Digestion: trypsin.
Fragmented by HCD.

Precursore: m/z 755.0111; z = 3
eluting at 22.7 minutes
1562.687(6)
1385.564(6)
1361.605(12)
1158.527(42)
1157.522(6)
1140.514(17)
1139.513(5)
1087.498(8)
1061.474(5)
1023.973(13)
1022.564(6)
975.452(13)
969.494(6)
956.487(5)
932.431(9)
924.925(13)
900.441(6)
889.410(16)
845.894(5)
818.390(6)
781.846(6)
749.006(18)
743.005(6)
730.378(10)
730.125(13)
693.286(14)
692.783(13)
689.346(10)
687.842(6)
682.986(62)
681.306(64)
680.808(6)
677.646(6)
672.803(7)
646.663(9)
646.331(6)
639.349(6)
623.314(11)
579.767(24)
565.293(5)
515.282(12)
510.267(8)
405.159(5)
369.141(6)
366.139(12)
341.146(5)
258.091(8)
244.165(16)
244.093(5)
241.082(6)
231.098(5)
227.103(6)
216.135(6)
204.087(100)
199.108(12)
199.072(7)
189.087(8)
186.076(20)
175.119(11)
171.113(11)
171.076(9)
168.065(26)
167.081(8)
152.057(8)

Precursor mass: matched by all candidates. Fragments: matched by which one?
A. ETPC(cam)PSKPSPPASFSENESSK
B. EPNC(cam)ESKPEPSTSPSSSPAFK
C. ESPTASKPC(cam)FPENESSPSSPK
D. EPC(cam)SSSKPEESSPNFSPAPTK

Result: C, ESPTASKPC(cam)FPENESSPSSPK. Count the b and y ions that match: 1 for A, 2 for B, 15 for C and 1 for D.

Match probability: 0.99
Assignments: y2+ (244.165), y5+ (515.282), y7+ (689.346), y8+ (818.390), y9+ (932.431), y10+ (1061.474), y11+ (1158.527), y11++ (579.767), y14+ (1562.687), y14++ (781.846), y15++ (845.894), y16++ (889.410), y17++ (924.925), y18++ (975.452), y19++ (1023.973), y19+++ (682.986), y11-H2O+ (1140.514), b2-H2O+ (199.072), a2+ (189.087), prec-H2O+++ (749.006), int PEN (341.146), int PC(cam)F (405.159)